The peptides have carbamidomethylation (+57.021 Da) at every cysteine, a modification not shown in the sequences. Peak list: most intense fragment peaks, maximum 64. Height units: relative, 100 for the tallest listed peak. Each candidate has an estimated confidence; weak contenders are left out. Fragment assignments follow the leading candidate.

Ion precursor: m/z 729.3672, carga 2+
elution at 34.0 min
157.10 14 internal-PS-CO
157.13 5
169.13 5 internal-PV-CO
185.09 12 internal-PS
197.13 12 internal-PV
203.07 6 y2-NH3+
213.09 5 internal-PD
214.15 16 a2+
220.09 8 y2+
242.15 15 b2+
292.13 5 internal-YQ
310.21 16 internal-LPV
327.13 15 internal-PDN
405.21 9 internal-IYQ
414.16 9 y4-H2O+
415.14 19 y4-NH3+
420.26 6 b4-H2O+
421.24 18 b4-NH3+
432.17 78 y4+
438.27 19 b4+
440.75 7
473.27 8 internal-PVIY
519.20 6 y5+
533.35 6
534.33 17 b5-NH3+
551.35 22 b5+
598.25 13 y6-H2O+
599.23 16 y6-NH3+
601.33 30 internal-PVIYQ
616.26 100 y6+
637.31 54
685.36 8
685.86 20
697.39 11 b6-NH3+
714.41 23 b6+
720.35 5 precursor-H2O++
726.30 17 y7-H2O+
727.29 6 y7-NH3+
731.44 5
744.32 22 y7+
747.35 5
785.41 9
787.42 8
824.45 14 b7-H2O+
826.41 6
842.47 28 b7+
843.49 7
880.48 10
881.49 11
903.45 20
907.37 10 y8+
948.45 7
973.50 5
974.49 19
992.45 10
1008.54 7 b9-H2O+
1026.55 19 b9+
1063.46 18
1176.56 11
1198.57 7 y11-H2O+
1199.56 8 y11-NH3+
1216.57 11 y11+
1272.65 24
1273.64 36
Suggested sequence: QLPVIYQPSPDNS [high]
PTMs: none
Precursor mass error: +0.0 ppm
Matched intensity: 69%
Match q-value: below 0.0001
Protein: Periplasmic oligopeptide-binding protein (oppA, A0A0D8FXN5)
Termini: one end was not made by the enzyme

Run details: Organism: Ferrimicrobium acidiphilum DSM 19497. Experimental condition: strain: DSM 19497; material: cells. The digestion used trypsin. Mass spectrometer: Orbitrap Fusion. Fragmentation method: HCD.